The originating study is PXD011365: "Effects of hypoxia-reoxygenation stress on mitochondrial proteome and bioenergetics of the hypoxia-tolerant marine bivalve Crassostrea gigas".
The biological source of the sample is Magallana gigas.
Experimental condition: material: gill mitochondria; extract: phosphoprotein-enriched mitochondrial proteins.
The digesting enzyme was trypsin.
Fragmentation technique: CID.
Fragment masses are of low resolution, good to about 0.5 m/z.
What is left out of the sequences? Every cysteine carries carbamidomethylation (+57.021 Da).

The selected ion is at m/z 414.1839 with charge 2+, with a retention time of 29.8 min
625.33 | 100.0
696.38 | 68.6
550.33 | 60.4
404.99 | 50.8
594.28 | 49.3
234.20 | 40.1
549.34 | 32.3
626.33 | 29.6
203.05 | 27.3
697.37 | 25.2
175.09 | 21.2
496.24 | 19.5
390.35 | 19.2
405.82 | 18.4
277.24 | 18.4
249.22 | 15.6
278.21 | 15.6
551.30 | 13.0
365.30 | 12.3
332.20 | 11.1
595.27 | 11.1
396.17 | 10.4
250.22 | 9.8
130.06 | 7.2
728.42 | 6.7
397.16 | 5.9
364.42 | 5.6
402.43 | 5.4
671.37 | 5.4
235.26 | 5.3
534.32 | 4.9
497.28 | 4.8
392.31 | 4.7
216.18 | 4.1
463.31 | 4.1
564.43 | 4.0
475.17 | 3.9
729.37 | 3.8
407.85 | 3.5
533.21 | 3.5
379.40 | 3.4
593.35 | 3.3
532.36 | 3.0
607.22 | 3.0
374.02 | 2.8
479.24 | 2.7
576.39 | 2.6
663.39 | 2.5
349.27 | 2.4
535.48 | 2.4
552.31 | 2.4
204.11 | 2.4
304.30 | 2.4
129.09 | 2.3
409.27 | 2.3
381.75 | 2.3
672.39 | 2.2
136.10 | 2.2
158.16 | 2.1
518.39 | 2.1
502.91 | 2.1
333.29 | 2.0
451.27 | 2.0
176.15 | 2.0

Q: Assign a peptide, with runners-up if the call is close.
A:
1. MAEFDSK (confident)

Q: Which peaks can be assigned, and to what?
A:
m/z 625.33: y5
m/z 696.38: y6
m/z 404.99: precursor-18(2+)
m/z 594.28: b5
m/z 234.20: y2
m/z 626.33: y5 13C
m/z 203.05: b2
m/z 697.37: y6 13C
m/z 175.09: a2
m/z 496.24: y4
m/z 332.20: b3
m/z 595.27: b5 13C
m/z 497.28: y4 13C
m/z 216.18: y2-18
m/z 607.22: y5-18
m/z 663.39: b6-18
m/z 349.27: y3
m/z 451.27: a4